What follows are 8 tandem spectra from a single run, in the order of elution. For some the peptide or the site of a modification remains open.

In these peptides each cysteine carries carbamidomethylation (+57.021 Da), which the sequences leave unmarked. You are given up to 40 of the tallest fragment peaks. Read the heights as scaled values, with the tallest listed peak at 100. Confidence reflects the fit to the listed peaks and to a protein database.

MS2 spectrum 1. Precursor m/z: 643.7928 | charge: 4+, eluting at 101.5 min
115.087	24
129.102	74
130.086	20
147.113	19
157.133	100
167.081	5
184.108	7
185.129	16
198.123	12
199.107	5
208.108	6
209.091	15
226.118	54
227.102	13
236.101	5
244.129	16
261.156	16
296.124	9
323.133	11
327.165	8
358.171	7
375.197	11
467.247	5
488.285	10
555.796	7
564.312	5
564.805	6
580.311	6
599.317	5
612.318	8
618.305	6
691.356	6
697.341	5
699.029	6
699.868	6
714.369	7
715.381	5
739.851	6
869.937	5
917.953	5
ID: ALPQT[Phospho]PRPRSRS[Phospho]PSS[Phospho]PELNNK
How sure: 30%
Alternatives: ALPQTPRPRS[Phospho]RS[Phospho]PSS[Phospho]PELNNK, probability 15%; ALPQTPRPRSRS[Phospho]PS[Phospho]S[Phospho]PELNNK, probability 15%; ALPQT[Phospho]PRPRS[Phospho]RSPSS[Phospho]PELNNK, probability 5%
Identified fragments, assuming the first:
- y1, 147.11
- y2, 261.16
- y3, 375.20
- y4, 488.29
- y6, 714.37
- b2, 185.13
- y1-18, 129.10
- y1-17, 130.09
- y2-17, 244.13
- y3-17, 358.17
- y5-18, 599.32
- y6-17, 697.34
- a2, 157.13
- PQ-28 internal, 198.12
- PE-28 internal, 199.11
- PE-18 internal, 209.09
- PQ internal, 226.12
- PE internal, 227.10

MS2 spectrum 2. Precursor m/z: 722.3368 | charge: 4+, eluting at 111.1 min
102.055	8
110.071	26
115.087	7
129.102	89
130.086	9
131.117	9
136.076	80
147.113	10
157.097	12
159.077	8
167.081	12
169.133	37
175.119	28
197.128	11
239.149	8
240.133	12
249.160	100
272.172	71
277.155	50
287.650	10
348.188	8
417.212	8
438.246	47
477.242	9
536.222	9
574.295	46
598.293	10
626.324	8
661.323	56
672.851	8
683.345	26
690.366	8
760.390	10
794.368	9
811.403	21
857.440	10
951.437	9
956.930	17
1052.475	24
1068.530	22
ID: VRAS[Phospho]SDGEGTMSRPASVDGSPVSPSTNR selected as M+2
How sure: 30%
Alternatives: VRASS[Phospho]DGEGTMSRPASVDGSPVSPSTNR selected as M+2, probability 30%; VRASSDGEGTMSRPASVDGS[Phospho]PVSPSTNR selected as M+2, probability 10%; VRASSDGEGTMSRPAS[Phospho]VDGSPVSPSTNR selected as M+2, probability 5%
Identified fragments, assuming the first:
- y1, 175.12
- y4, 477.24
- y5, 574.30
- y5^2+, 287.65
- y6, 661.32
- y7, 760.39
- y8, 857.44
- b2-17, 239.15
- b6-98, 598.29
- imm(E), 102.06

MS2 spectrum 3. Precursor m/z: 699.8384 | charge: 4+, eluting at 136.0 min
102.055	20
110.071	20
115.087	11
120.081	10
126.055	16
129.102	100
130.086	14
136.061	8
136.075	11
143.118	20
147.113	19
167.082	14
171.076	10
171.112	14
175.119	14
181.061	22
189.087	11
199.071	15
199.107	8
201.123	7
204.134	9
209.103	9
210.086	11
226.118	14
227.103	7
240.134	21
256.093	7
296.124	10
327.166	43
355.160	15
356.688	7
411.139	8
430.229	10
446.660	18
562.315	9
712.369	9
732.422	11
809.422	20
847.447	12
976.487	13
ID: ESGVVAVS[Phospho]PEKSESPQKEDGLSSQLK selected as M+1
How sure: 30%
Alternatives: ESGVVAVSPEKSES[Phospho]PQKEDGLSSQLK selected as M+1, probability 20%; ES[Phospho]GVVAVSPEKSESPQKEDGLSSQLK selected as M+1, probability 5%
Identified fragments, assuming the first:
- y1, 147.11
- y5, 562.32
- y7, 732.42
- y8, 847.45
- y9, 976.49
- y1-18, 129.10
- y1-17, 130.09
- b2-18, 199.07
- b3-18, 256.09
- b4-18, 355.16
- a1, 102.06
- a2, 189.09

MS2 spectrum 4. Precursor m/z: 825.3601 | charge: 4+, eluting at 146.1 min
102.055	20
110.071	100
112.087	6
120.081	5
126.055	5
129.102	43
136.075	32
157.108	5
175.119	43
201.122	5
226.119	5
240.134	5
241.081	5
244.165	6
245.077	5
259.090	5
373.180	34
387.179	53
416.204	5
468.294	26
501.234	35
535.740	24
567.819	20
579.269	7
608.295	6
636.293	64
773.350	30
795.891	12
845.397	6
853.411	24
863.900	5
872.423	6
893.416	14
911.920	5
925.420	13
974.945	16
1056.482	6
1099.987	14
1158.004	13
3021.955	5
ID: RGMAYGHIDSYGADDS[Phospho]EEEGAGPVERPPVR selected as M+1
How sure: 90%
Alternatives: none
Protein match: E3 ubiquitin-protein ligase Praja-1 (PJA1, Q8NG27)
Identified fragments:
- y1, 175.12
- y4, 468.29
- y11^2+, 567.82
- b4, 416.20
- b5, 579.27
- b6, 636.29
- b7, 773.35
- b7^2+, 387.18
- b9^2+, 501.23
- y1-18, 157.11
- y15-98^2+, 795.89
- y16-98^2+, 853.41
- y19-98^2+, 974.95
- y20-98^2+, 1056.48
- b10-18^2+, 535.74
- a6, 608.30
- AGP internal, 226.12
- EE-18 internal, 241.08
- EE internal, 259.09
- imm(E), 102.06
- imm(H), 110.07
- imm(R-17), 112.09
- imm(Y), 136.08

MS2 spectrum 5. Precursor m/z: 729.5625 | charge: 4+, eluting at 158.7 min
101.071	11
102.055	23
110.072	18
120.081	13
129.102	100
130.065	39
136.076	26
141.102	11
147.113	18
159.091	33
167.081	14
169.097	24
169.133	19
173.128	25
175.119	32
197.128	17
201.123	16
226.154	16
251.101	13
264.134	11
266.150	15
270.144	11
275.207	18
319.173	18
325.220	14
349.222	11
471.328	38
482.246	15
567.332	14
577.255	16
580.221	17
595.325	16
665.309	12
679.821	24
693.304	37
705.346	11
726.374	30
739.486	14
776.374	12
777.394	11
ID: RAS[Phospho]QGLLSSIENSES[Phospho]DSSEAKEEGSR selected as M+2
How sure: 10%
Alternatives: RAS[Phospho]QGLLSS[Phospho]IENSESDSSEAKEEGSR selected as M+2, probability 10%; RAS[Phospho]QGLLSSIENS[Phospho]ESDSSEAKEEGSR selected as M+2, probability 10%; RAS[Phospho]QGLLS[Phospho]SIENSESDSSEAKEEGSR selected as M+2, probability 10%
Identified fragments, assuming the first:
- y1, 175.12
- y3, 319.17
- y5, 577.26
- y6, 705.35
- b5, 580.22
- b6, 693.30
- b5-98, 482.25
- b6-98, 595.33
- a6, 665.31
- imm(Q), 101.07
- imm(E), 102.06

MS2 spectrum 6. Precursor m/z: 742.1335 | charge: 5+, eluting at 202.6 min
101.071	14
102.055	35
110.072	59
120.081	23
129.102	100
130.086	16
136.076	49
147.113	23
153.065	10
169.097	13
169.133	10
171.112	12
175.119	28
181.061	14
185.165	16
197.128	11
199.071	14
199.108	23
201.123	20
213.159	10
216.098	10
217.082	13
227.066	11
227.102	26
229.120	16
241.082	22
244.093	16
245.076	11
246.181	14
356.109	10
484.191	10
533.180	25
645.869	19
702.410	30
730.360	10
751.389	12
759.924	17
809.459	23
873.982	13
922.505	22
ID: KGS[Phospho]DDDGGDS[Phospho]PVQDIDTPEVDLYQLQVNTLRR selected as M+1
How sure: 25%
Alternatives: KGSDDDGGDS[Phospho]PVQDIDT[Phospho]PEVDLYQLQVNTLRR selected as M+1, probability 20%; KGS[Phospho]DDDGGDSPVQDIDT[Phospho]PEVDLYQLQVNTLRR selected as M+1, probability 15%
Identified fragments, assuming the first:
- y1, 175.12
- y10^2+, 645.87
- y11^2+, 702.41
- y12^2+, 759.92
- y13^2+, 809.46
- y14^2+, 873.98
- y15^2+, 922.51
- b2-17, 169.10
- imm(Q), 101.07
- imm(E), 102.06
- imm(Y), 136.08

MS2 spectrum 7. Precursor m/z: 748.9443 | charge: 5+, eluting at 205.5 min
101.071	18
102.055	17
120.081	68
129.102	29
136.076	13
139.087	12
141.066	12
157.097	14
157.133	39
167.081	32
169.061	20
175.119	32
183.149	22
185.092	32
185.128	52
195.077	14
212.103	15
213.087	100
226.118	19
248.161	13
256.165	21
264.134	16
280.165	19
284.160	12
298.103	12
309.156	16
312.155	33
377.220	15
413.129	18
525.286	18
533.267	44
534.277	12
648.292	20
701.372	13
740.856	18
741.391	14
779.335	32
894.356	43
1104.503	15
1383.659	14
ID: LAALKDEPQT[Phospho]VPDVPSFGESPPLS[Phospho]PIDMDTQER selected as M+1
How sure: 65%
Alternatives: LAALKDEPQTVPDVPSFGES[Phospho]PPLS[Phospho]PIDMDTQER selected as M+1, probability 15%; LAALKDEPQTVPDVPS[Phospho]FGESPPLS[Phospho]PIDMDTQER selected as M+1, probability 5%
Protein match: Transcription factor JunD (JUND, P17535)
Identified fragments, assuming the first:
- y1, 175.12
- y4, 533.27
- y5, 648.29
- y6, 779.34
- y7, 894.36
- y9, 1104.50
- b2, 185.13
- b3, 256.17
- y12-98, 1383.66
- y13-98^2+, 740.86
- b10-98^2+, 525.29
- a2, 157.13
- PS-28 internal, 157.10
- PS-18 internal, 167.08
- PS internal, 185.09
- PD internal, 213.09
- PQ internal, 226.12
- VPS internal, 284.16
- VPD internal, 312.16
- imm(Q), 101.07
- imm(E), 102.06
- imm(F), 120.08

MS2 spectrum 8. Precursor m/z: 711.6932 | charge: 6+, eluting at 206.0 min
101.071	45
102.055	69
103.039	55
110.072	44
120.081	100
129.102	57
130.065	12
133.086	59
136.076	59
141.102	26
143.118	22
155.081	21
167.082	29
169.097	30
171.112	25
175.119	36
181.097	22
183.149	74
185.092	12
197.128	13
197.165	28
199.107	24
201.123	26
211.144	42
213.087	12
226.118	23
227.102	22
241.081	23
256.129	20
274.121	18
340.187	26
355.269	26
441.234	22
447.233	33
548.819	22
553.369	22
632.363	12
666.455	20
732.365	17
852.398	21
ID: none found

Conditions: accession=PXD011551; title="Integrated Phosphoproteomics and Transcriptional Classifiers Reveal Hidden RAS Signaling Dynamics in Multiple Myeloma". Taxonomy: Homo sapiens. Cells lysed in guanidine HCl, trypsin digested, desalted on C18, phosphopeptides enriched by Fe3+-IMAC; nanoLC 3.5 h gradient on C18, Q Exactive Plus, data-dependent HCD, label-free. The peptides result from digestion with trypsin. Precursors were fragmented using HCD; instrument: Q Exactive Plus.